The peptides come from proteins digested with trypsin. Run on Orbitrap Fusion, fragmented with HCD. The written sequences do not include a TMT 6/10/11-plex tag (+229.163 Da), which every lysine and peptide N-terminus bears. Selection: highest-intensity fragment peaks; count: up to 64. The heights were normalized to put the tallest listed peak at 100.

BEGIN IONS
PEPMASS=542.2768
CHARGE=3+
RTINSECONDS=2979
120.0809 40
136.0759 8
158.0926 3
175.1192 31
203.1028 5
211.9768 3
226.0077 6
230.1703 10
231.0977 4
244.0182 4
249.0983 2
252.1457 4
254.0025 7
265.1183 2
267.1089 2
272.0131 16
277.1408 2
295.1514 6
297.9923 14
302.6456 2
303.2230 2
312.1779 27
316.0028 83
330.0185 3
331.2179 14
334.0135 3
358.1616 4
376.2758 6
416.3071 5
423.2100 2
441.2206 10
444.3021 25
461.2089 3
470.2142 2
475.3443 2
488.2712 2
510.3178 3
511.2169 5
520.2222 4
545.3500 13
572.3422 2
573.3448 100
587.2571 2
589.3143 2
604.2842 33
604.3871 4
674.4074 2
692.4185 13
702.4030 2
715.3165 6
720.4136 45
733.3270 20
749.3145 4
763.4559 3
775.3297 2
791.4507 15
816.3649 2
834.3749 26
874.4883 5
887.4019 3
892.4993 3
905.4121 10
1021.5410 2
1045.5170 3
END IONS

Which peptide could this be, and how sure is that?
TLEFATEYEHR (secure)

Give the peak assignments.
[(120.0809, "imm. F"), (136.0759, "imm. Y"), (158.0926, "y1-NH3"), (175.1192, "y1"), (203.1028, "internal TE-CO"), (230.1703, "tag ion"), (231.0977, "internal TE"), (249.0983, "internal EH-H2O"), (267.1089, "internal EH"), (295.1514, "y2-NH3"), (302.6456, "y4²⁺"), (303.2230, "a1"), (312.1779, "y2"), (331.2179, "b1"), (358.1616, "y5-H2O²⁺"), (416.3071, "a2"), (423.2100, "y3-H2O"), (441.2206, "y3"), (444.3021, "b2"), (545.3500, "a3"), (573.3448, "b3"), (587.2571, "y4-NH3"), (604.2842, "y4"), (692.4185, "a4"), (702.4030, "b4-H2O"), (715.3165, "y5-H2O"), (720.4136, "b4"), (733.3270, "y5"), (763.4559, "a5"), (791.4507, "b5"), (816.3649, "y6-H2O"), (834.3749, "y6"), (874.4883, "b6-H2O"), (887.4019, "y7-H2O"), (892.4993, "b6"), (905.4121, "y7"), (1021.5410, "b7")]

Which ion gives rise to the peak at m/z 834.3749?
m/z 834.3749 corresponds to y6, i.e. the last 6 residues (TEYEHR), charge 1+.

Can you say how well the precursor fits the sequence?
That is an error of -0.6 ppm, since the calculated m/z is 542.2771.

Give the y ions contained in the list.
y1, y2, y3, y4, y5, y6 and y7.